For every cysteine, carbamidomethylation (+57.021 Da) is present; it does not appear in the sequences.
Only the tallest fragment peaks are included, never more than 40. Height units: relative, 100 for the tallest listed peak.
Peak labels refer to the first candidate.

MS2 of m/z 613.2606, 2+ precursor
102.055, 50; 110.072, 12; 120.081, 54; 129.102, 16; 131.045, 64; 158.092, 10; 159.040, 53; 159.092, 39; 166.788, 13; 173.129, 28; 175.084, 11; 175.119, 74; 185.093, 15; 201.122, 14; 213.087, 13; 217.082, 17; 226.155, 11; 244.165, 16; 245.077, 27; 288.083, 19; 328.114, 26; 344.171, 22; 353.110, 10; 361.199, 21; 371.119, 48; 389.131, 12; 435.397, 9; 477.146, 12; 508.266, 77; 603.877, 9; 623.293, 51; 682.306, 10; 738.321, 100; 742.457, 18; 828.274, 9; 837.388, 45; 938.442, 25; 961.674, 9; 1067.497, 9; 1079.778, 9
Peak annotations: y1 = 175.119 | y2 = 361.199 | y3 = 508.266 | y4 = 623.293 | y5 = 738.321 | y6 = 837.388 | y7 = 938.442 | b1 = 159.040 | b2 = 288.083 | b3 = 389.131 | y1-NH3 = 158.092 | y2-NH3 = 344.171 | b3-H2O = 371.119 | a1 = 131.045 | int(TV-CO) = 173.129 | int(TV) = 201.122 | imm. E = 102.055 | imm. F = 120.081 | imm. W = 159.092
Interpretation: [+43.0058]-DETVDDFWR [99%]
Modifications: carbamylation on the N-terminus; Molecular formula: C53H72N14O20; Cleavages seen: 8 of 8; Source protein: Receptor-type tyrosine-protein phosphatase C (PTPRC, P08575); Protein's organism: Homo sapiens; Measured neutral mass: 1224.507 Da; Residues the ladder does not order: none

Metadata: Taxon: Homo sapiens. Cleavage enzyme: trypsin. Fragmentation was done with HCD.